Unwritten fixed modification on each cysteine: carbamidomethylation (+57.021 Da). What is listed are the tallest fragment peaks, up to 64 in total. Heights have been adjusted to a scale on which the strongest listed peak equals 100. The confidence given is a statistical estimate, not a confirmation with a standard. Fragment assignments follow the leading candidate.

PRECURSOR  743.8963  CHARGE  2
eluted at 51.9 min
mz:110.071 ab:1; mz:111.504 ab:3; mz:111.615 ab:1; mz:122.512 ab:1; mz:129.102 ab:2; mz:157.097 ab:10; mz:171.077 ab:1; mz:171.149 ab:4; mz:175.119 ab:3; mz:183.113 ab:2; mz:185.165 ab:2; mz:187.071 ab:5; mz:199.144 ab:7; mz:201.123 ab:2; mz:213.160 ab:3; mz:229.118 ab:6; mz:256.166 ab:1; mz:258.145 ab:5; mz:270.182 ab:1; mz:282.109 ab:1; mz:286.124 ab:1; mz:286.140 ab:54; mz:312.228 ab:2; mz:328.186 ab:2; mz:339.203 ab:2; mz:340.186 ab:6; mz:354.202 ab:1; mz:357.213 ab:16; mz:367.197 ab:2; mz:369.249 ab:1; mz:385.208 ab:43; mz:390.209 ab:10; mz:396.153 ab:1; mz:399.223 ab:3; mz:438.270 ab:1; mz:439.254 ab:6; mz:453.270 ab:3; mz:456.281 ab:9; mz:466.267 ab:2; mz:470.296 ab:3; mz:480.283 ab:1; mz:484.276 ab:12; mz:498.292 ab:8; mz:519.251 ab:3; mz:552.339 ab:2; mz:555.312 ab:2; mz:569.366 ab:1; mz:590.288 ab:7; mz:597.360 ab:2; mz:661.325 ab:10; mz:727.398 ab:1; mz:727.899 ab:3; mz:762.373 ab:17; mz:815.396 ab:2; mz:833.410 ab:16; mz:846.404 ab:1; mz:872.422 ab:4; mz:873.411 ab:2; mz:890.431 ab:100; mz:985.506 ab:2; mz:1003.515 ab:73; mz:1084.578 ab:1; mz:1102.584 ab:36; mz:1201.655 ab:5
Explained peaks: y1 (175.119); y4 (390.209); y5 (519.251); y6 (590.288); y7 (661.325); y8 (762.373); y9 (833.410); y10 (890.431); y11 (1003.515); y12 (1102.584); y13 (1201.655); b2 (157.097); b3 (286.140); b4 (385.208); b5 (484.276); b6 (597.360); y9-H2O (815.396); y10-H2O (872.422); y10-NH3 (873.411); y11-H2O (985.506); y12-H2O (1084.578); b4-H2O (367.197); b5-H2O (466.267); a2 (129.102); a3 (258.145); a4 (357.213); a5 (456.281); a6 (569.366); int VV-CO (171.149); int VI-CO (185.165); int GE (187.071); int VV (199.144); int EV-CO (201.123); int VI (213.160); int EV (229.118); int VIG (270.182); int VVI (312.228); int EVV (328.186); int VVIG (369.249)
Peptide call: VGEVVIGATAAEGGTR 0.99
Formula: C62H107N19O23
Monoisotopic mass: 1485.7787 Da
Backbone bonds with an ion: 12 of 15
Neutral mass: 1485.778 Da

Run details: Proteolysis was carried out with trypsin. Instrument = Orbitrap Exploris 480; fragmentation = HCD.